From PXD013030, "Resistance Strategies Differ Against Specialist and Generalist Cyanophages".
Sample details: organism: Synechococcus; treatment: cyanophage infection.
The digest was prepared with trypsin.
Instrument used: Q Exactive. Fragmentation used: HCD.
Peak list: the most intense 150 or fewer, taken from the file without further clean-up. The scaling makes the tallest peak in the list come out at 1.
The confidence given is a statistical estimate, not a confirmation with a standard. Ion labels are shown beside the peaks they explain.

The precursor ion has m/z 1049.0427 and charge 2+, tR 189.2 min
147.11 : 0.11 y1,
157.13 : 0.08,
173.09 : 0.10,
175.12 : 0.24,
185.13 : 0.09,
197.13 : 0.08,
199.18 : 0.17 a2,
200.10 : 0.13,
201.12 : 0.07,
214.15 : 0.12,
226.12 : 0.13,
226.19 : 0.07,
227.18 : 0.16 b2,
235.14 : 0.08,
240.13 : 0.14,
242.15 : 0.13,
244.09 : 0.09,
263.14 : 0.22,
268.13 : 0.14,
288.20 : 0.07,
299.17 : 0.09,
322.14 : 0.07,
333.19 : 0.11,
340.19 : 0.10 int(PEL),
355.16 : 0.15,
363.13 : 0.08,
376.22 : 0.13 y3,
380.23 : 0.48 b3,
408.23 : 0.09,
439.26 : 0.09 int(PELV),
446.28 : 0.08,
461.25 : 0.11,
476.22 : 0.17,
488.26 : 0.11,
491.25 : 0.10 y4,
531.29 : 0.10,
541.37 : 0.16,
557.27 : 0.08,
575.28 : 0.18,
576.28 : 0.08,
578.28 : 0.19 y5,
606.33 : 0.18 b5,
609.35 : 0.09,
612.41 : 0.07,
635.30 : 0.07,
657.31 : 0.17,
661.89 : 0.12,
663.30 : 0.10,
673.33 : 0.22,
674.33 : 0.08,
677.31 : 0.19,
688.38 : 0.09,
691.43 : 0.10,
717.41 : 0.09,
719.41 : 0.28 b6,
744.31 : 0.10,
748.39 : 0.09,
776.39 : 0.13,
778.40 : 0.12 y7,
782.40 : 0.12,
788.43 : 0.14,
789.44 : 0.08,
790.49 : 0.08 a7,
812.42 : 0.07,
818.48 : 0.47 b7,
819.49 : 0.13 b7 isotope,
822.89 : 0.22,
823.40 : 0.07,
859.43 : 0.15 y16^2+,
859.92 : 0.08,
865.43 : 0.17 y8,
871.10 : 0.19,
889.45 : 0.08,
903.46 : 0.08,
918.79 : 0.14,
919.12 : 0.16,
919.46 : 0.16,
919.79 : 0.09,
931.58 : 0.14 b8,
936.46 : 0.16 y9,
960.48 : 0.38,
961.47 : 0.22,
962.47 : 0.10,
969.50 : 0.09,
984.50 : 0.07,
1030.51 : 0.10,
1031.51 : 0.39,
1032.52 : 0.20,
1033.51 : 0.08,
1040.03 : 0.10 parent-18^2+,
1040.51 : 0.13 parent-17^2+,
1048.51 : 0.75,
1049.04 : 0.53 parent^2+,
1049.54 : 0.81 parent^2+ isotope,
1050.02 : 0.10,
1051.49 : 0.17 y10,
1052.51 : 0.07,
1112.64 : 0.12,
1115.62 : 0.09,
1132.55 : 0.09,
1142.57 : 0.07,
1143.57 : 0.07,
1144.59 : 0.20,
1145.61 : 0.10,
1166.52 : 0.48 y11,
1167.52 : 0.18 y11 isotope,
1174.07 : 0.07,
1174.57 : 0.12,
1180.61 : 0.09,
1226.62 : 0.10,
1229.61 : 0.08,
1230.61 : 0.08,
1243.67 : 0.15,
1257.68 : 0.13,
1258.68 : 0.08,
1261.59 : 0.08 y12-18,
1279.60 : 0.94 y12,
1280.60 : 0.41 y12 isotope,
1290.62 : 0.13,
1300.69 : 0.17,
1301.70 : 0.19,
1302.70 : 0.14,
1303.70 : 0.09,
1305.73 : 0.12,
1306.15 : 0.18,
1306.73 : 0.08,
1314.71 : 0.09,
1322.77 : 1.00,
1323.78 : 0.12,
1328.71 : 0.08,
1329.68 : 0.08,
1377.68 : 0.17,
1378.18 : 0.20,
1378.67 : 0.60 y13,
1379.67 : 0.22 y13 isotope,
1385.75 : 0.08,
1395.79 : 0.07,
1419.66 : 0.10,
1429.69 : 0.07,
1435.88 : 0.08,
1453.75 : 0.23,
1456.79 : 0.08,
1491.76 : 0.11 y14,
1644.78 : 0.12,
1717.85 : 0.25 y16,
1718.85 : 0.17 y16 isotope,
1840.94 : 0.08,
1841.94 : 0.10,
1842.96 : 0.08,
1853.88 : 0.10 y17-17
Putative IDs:
  LLH(ox)PELVIDDASSLSDTQK (confidence 0.90)
Elemental formula: C90H149N23O34
Calculated mass: 2096.0637 Da
Backbone bonds with an ion: 14 of 18
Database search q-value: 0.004